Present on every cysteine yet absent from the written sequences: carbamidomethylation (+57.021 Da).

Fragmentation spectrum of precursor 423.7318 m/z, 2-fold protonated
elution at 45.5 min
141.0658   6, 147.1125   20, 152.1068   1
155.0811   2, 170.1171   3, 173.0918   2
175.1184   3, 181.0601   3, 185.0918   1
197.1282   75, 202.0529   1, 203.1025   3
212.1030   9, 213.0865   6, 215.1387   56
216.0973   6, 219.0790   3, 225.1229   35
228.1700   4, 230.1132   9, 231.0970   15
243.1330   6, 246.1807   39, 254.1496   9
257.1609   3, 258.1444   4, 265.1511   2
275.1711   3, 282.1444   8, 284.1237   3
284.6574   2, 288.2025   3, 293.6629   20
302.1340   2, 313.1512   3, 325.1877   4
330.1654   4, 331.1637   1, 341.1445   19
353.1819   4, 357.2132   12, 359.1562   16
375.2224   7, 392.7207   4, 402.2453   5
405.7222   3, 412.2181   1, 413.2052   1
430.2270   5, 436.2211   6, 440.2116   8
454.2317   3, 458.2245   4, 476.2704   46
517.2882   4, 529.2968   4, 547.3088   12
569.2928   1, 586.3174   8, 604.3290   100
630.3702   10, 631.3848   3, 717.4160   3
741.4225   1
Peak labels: 147.1125 [y1 +K], 246.1807 [y2 +V], 375.2224 [y3 +E], 476.2704 [y4 +T], 547.3088 [y5 +A], 604.3290 [y6 +G], 717.4160 [y7 +L], 243.1330 [b2 +EL], 228.1700 [y2-18], 357.2132 [y3-18], 529.2968 [y5-18], 265.1511 [y5-18^2+], 586.3174 [y6-18], 293.6629 [y6-18^2+], 225.1229 [b2-18], 282.1444 [b3-18], 353.1819 [b4-18], 454.2317 [b5-18], 215.1387 [a2], 155.0811 [internal-AT-18], 173.0918 [internal-AT], 203.1025 [internal-TE-28], 212.1030 [internal-GAT-18], 213.0865 [internal-TE-18], 230.1132 [internal-GAT], 231.0970 [internal-TE], 284.1237 [internal-ATE-18], 302.1340 [internal-ATE], 330.1654 [internal-TEV], 359.1562 [internal-GATE]
Sequence: ELGATEVK - high
PTMs: none
Error: -0.5 ppm
Cleavages seen: 7 of 7
Observed mass: 845.449 Da

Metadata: Conditions of this sample: organism: Bdellovibrio bacteriovorus; material: cells; extract: whole cell extract; method: Q Exactive, HCD, 120 min gradient. Protease for the digest: trypsin. Dissociation method: HCD.